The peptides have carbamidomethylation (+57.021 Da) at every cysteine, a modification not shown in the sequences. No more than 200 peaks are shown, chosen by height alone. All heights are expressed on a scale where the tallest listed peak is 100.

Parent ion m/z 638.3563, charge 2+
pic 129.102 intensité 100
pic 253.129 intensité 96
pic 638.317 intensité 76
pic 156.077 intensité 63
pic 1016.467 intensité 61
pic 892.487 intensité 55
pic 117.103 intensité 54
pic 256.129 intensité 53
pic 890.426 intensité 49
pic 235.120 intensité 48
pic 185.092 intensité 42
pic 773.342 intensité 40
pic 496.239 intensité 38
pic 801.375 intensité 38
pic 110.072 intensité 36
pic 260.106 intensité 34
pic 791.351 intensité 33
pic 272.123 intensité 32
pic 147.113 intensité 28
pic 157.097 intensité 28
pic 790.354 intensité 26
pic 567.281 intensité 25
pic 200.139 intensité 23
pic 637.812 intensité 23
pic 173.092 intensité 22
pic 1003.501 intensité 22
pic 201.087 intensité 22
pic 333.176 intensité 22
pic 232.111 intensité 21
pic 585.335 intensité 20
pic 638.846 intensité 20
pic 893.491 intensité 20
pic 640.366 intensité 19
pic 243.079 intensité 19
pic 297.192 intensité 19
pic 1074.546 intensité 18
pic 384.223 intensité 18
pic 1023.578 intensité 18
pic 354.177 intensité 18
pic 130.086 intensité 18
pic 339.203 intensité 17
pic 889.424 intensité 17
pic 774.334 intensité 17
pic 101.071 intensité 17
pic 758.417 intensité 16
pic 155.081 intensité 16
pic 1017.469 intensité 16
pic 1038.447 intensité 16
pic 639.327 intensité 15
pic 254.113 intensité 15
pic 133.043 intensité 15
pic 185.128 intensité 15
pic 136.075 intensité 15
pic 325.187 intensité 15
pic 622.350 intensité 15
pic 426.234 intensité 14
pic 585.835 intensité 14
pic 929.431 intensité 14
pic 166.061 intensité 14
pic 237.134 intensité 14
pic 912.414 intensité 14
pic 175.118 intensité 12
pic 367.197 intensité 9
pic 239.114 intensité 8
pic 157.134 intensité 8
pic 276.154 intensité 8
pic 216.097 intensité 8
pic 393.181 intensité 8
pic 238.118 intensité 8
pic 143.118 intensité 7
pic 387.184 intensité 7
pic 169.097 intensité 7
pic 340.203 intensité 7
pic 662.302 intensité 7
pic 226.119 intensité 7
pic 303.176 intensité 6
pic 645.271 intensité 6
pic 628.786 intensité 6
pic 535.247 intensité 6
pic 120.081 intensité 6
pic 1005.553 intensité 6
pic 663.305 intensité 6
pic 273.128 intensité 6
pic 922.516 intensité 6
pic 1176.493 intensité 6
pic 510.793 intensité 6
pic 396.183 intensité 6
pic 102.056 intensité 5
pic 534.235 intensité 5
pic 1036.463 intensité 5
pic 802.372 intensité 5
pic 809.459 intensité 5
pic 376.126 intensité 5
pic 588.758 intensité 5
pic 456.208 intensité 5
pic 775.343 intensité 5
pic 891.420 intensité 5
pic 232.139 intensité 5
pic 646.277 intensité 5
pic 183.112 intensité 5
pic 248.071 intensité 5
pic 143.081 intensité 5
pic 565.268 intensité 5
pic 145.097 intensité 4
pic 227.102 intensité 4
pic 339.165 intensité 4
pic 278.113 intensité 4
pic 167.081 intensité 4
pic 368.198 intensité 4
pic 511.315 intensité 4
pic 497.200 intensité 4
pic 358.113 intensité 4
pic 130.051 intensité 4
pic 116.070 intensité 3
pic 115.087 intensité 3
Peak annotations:
- 156.077: y1 +H
- 253.129: y2 +P
- 354.177: y3 +T
- 892.487: y8
- 510.793: y9²⁺ +K
- 185.092: b2 +SP
- 256.129: b3 +A
- 384.223: b4 +K
- 809.459: b8
- 1023.578: b10 +IT
- 235.120: y2-H2O
- 167.081: b2-H2O
- 238.118: b3-H2O
- 367.197: b4-NH3
- 157.097: a2
- 297.192: int. PAK
- 325.187: int. PVQ
- 426.234: int. PVQT
- 640.366: int. PVQTIT
- 101.071: immonium Q
- 110.072: immonium H
- 368.198: b4-NH3 isotope
- 893.491: y8 isotope
Putative IDs:
1. SPAKPVQTITPH - 0.98
Formula: C57H94N16O17
Theoretical neutral mass: 1274.6983 Da
Explained intensity: 30%
Bonds covered: 7 of 11
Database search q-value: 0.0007
Precursor neutral mass: 1274.698 Da
Termini: one end was not made by the enzyme

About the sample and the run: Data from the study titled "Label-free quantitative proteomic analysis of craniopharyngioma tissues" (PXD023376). Sample: Homo sapiens. Conditions of this sample: material: tumor tissue; clinical group: adamantinomatous craniopharyngioma. Proteins were cut into peptides with trypsin. MS/MS on Q Exactive Plus, fragmentation by HCD.